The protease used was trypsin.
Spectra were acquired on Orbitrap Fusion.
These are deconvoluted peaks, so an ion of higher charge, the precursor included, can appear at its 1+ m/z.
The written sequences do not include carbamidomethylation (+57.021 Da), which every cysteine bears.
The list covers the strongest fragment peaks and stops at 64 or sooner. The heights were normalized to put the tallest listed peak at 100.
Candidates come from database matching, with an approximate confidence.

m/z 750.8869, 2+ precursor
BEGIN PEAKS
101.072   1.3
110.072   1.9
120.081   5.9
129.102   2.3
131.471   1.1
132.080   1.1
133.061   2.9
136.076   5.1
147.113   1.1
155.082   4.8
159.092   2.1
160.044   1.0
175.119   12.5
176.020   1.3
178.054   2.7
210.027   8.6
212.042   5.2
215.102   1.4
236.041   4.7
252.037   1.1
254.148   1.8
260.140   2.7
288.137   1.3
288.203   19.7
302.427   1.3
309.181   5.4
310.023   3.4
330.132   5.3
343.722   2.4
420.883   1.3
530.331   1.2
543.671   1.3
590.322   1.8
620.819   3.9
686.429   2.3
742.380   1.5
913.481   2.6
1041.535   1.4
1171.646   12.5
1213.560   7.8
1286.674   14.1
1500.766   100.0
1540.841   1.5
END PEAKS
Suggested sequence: VDDLQEDRLELR
Assignment confidence: 99%
Alternative assignments: none
Modifications: none | Calculated mass: 1499.7580 Da | Mass error: +0.8 ppm | Share of listed intensity explained: 69% | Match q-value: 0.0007 | Precursor neutral mass: 1499.759 Da | Order not fixed by the main ion series: V1-D2, L4-D7, L9-E10
Fragment assignments:
precursor+: 1500.77
y2+: 288.20
y10+: 1286.67
y9+: 1171.65
y1+: 175.12
b10+: 1213.56
b3+: 330.13
y7-NH3+: 913.48
y5+: 686.43
precursor-NH3++: 742.38
b2+: 215.10
y8-NH3+: 1041.54
imm(Q): 101.07
y4+: 530.33